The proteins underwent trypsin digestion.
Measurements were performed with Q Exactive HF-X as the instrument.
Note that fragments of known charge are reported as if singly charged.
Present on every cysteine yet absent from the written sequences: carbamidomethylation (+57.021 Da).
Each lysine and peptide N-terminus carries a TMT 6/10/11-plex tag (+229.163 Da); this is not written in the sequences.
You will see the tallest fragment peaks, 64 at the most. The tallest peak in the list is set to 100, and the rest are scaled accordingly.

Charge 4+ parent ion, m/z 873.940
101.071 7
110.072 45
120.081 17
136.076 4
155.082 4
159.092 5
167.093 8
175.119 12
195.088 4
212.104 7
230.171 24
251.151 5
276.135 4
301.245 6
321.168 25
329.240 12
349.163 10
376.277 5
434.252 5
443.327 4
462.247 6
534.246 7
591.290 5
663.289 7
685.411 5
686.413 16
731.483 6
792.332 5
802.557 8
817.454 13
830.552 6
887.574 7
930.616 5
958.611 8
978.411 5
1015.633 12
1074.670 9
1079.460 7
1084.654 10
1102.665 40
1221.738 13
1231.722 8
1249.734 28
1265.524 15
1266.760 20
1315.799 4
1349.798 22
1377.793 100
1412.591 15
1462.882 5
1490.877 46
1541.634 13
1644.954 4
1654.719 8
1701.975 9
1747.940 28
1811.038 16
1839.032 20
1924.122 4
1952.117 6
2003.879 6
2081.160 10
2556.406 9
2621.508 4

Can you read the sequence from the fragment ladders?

Precursor m/z = 873.940, charge = 4+, neutral mass = 3491.731 Da.

Stepping through the y ions from the C-terminus, beginning from water plus a proton (19.018):
y1 175.119: +156.101 = R
y(n) 534.246: +359.127 = residues not identified by this step
y(n) 663.289: +129.043 = E
y(n) 792.332: +129.043 = E
y(n) 978.411: +186.079 = W
y(n) 1079.460: +101.049 = T
y(n) 1265.524: +186.064 = a gap that may be W, or A + D, or E + G (this step gives no order)
y(n) 1412.591: +147.067 = F
y(n) 1541.634: +129.043 = E
y(n) 1654.719: +113.085 = L/I
Intact peptide (MH+) less the final y ion: 1838.02 = residues not identified by this step

b series read N-terminus first; origin at a proton (1.007):
b(n) 731.483: +730.476 = residues not identified by this step
b(n) 830.552: +99.069 = V
b(n) 887.574: +57.022 = G
b(n) 958.611: +71.037 = A
b(n) 1015.633: +57.022 = G
b(n) 1102.665: +87.032 = S
b(n) 1249.734: +147.069 = F
b(n) 1377.793: +128.059 = Q
b(n) 1490.877: +113.084 = L/I
b(n) 1644.954: +154.077 = a gap that may be G + P (this step gives no order)
b(n) 1701.975: +57.021 = G
b(n) 1839.032: +137.057 = H
b(n) 1952.117: +113.085 = L/I
b(n) 2081.160: +129.043 = E

From these steps alone: {730.476}VGAGSFQL{154.077}GHLEF{186.064}TWEE{359.127}R. Read L as L or I.

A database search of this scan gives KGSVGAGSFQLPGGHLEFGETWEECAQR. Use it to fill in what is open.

730.476 Da is [+229.1629]-K[+229.1629]GS, whose residues add up to 730.474.
154.077 Da is PG, whose residues add up to 154.074.
186.064 Da is GE, whose residues add up to 186.064.
359.127 Da is C[+57.0215]AQ, whose residues add up to 359.126.
Total: 3491.730 Da calculated, 3491.731 Da from the precursor.

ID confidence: almost certain, 99%
Assignments: 101.071 imm Q; 110.072 imm H; 120.081 imm F; 155.082 internal PG; 159.092 imm W; 167.093 internal GH-CO; 175.119 y1; 195.088 internal GH; 212.104 internal PGG; 230.171 whole tag; 251.151 internal HL; 276.135 internal FQ; 349.163 internal PGGH; 462.247 internal PGGHL; 534.246 y4; 591.290 internal PGGHLE; 663.289 y5; 731.483 b3; 792.332 y6; 802.557 a4; 830.552 b4; 887.574 b5; 930.616 a6; 958.611 b6; 978.411 y7; 1015.633 b7; 1074.670 a8; 1079.460 y8; 1084.654 b8-H2O; 1102.665 b8; 1221.738 a9; 1231.722 b9-H2O; 1249.734 b9; 1265.524 y10; 1349.798 a10; 1377.793 b10; 1412.591 y11; 1462.882 a11; 1490.877 b11; 1541.634 y12; 1644.954 b13; 1654.719 y13; 1701.975 b14; 1811.038 a15; 1839.032 b15; 1924.122 a16; 1952.117 b16; 2081.160 b17